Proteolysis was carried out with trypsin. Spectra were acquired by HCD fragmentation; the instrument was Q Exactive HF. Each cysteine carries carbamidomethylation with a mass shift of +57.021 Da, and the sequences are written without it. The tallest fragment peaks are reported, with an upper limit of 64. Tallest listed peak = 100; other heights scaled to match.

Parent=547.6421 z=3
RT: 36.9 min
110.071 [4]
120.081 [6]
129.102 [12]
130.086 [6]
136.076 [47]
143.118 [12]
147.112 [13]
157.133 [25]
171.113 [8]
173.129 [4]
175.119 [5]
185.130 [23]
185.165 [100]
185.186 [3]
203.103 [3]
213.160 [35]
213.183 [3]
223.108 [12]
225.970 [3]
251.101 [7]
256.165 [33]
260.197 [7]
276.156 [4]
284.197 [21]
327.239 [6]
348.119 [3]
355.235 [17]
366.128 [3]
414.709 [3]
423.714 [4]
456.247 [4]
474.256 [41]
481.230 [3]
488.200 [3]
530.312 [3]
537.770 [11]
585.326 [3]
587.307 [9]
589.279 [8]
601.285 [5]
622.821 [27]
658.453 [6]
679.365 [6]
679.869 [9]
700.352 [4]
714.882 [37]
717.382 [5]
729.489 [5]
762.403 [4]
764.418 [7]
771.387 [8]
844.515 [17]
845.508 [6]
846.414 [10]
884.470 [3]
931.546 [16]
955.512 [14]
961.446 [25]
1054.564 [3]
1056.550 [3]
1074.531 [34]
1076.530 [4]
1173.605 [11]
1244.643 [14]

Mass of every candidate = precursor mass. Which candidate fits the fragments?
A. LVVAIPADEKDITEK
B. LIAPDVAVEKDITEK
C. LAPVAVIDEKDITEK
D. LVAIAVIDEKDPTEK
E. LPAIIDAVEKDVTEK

Answer: D
b and y ions matched in the spectrum: 5 for A, 3 for B, 4 for C, 20 for D and 4 for E.

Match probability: 0.99
Annotated peaks: 147.112 (y1) | 276.156 (y2) | 474.256 (y4) | 589.279 (y5) | 717.382 (y6) | 846.414 (y7) | 423.714 (y7++) | 961.446 (y8) | 481.230 (y8++) | 1074.531 (y9) | 537.770 (y9++) | 1173.605 (y10) | 587.307 (y10++) | 1244.643 (y11) | 622.821 (y11++) | 679.365 (y12++) | 714.882 (y13++) | 764.418 (y14++) | 213.160 (b2) | 284.197 (b3) | 129.102 (y1-H2O) | 130.086 (y1-NH3) | 456.247 (y4-H2O) | 700.352 (y6-NH3) | 414.709 (y7-H2O++) | 185.165 (a2) | 143.118 (internal VA-CO) | 157.133 (internal AI-CO) | 171.113 (internal VA) | 185.130 (internal AI) | 256.165 (internal AIA) | 355.235 (internal VAIA) | 488.200 (internal DEKD) | 679.869 (y12++ iso1)
Likely interfering peptide: YSDAATLLIK (2+), giving 251.101 (b2) | 260.197 (y2) | 366.128 (b3) | 658.453 (y6) | 729.489 (y7) | 844.515 (y8) | 931.546 (y9)